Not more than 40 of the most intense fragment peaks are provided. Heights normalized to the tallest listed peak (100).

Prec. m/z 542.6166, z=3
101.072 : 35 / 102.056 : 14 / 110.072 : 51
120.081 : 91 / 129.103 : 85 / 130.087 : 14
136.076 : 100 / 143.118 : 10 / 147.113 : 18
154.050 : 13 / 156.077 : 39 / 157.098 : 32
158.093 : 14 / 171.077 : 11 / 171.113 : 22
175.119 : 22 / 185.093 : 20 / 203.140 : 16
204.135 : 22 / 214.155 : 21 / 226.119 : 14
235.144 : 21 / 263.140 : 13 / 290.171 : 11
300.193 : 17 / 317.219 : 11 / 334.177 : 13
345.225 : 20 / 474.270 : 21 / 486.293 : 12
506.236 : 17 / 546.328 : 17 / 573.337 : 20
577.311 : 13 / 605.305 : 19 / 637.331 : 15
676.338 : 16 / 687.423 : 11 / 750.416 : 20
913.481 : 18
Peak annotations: 101.072 = imm Q, 102.056 = imm E, 120.081 = imm F, 129.103 = y1-H2O, 130.087 = y1-NH3, 136.076 = imm Y, 147.113 = y1, 204.135 = y2, 300.193 = y3-NH3, 317.219 = y3, 334.177 = internal-YVA, 506.236 = b4, 546.328 = y6, 577.311 = a5, 605.305 = b5, 676.338 = b6
Plausible peptides:
1. GREYVAQFEASALGK [confident, 99%]
PTMs: none | Elemental formula: C72H112N20O23 | Mass error: +4.3 ppm | Matched intensity: 52% | Backbone bonds with an ion: 7 of 14 | Protein: Apolipoprotein A-I (APOA1, A0A9L0RR06) | Species: Equus caballus | Observed mass: 1624.828 Da | Order not fixed by the main ion series: G1-Y4, Q7-E9, A10-A12

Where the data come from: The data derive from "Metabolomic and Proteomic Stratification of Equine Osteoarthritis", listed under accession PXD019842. Species of origin: Equus caballus. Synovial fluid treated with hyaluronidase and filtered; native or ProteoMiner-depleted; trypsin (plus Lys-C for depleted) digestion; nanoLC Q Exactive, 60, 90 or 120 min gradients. The sample: material: synovial fluid; extract: ProteoMiner depleted. Proteolytic enzyme: trypsin. Data acquired on Q Exactive.